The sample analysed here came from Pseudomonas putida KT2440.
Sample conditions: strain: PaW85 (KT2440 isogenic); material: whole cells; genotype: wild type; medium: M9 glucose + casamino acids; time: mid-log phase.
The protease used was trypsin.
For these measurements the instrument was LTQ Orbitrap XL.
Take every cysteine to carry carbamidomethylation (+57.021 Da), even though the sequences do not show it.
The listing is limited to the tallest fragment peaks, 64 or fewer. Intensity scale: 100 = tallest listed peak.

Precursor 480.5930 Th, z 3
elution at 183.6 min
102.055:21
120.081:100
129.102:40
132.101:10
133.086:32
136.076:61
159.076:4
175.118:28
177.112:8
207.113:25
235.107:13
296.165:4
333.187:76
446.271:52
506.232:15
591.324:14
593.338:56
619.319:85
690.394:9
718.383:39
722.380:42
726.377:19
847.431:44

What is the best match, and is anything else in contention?
YRDALVEFLSAR
Reliability: 99%
Alternative assignments: nothing close

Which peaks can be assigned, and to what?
{"175.118": "y1 +R", "333.187": "y3 +SA", "446.271": "y4 +L", "593.338": "y5 +F", "722.380": "y6 +E", "506.232": "b4", "619.319": "b5 +L", "718.383": "b6 +V", "847.431": "b7 +E", "591.324": "a5", "690.394": "a6", "159.076": "int(SA)", "102.055": "imm E", "120.081": "imm F", "136.076": "imm Y"}